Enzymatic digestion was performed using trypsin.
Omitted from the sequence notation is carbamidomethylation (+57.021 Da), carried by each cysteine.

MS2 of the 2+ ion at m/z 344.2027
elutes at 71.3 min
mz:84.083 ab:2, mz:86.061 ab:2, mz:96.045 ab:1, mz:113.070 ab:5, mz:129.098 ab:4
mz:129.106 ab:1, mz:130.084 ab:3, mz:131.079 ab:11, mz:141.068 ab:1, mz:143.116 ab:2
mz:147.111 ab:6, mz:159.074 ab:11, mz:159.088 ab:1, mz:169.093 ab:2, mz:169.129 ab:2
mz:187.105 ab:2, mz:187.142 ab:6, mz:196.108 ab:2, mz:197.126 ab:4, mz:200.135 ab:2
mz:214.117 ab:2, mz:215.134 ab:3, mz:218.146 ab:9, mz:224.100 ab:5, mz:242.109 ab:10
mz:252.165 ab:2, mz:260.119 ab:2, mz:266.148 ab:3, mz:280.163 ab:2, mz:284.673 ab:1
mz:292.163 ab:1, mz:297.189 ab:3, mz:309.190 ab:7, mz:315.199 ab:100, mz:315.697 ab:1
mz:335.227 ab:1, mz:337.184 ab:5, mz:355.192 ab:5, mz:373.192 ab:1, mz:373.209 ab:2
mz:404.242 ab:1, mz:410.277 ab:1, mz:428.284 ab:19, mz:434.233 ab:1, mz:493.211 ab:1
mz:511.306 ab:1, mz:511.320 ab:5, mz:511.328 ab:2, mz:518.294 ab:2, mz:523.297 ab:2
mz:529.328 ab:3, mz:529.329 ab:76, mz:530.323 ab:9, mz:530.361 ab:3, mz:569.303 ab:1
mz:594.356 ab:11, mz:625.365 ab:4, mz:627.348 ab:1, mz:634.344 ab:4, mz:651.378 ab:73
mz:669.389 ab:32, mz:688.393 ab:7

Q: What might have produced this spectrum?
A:
* GTTIPAK: high

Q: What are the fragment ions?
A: y1-NH3 at 130.08, a2 at 131.08, b2-H2O at 141.07, y1 at 147.11, b2 at 159.07, PA internal at 169.09, y2-H2O at 200.14, y2 at 218.15, b3-H2O at 242.11, b3 at 260.12, y3-H2O at 297.19, y3 at 315.20, y6 2+ at 315.70, b4-H2O at 355.19, b4 at 373.21, y4 at 428.28, y5-H2O at 511.32, b6-H2O at 523.30, y5 at 529.33

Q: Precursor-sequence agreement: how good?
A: The calculated m/z is 344.2054, so the error is -7.9 ppm.

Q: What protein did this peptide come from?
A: Chaperone protein DnaK (dnaK, P55994, Helicobacter pylori), residues 409 to 415.

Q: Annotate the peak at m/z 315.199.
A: m/z 315.199 is assigned as y3, that is, the last 3 residues (PAK), charge 1+.

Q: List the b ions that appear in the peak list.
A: b2, b3 and b4.